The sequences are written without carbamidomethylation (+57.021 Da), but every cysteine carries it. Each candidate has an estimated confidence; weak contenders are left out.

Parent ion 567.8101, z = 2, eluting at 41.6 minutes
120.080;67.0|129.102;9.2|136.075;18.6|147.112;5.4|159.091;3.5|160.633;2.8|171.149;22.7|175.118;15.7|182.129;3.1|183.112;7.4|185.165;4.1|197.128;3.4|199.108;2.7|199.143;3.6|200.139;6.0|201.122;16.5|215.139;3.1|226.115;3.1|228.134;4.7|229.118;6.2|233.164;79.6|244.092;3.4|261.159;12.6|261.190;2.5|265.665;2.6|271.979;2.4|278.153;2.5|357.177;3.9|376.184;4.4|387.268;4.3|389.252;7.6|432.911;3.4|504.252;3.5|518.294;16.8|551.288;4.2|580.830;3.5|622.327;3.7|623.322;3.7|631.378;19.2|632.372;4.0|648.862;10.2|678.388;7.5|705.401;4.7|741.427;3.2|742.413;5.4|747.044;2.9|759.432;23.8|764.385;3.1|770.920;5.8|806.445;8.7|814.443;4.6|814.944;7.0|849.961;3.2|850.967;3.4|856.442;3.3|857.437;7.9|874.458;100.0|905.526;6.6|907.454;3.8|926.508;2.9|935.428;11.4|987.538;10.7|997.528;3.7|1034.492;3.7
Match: FIDQLETLR, 99%
Modifications: none
Theoretical neutral mass: 1133.6081 Da
Error: -2.1 ppm
Share of listed intensity explained: 65%
Backbone bonds with an ion: 7 of 8
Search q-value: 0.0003
Peaks accounted for: 175.12 y1, 389.25 y3, 518.29 y4, 631.38 y5, 759.43 y6, 874.46 y7, 987.54 y8, 261.16 b2, 376.18 b3, 504.25 b4, 741.43 y6-H2O, 742.41 y6-NH3, 856.44 y7-H2O, 857.44 y7-NH3, 233.16 a2, 197.13 int TL-H2O, 201.12 int ID-CO, 215.14 int TL, 229.12 int ID, 244.09 int DQ, 357.18 int IDQ, 120.08 imm. F

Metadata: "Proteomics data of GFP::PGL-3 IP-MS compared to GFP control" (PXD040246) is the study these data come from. The sample comes from Caenorhabditis elegans. Sample conditions: material: embryos; treatment: heat stress (26 °C); extract: GFP-Trap immunoprecipitation. Enzyme: trypsin. MS/MS on Orbitrap Exploris 480, fragmentation by HCD.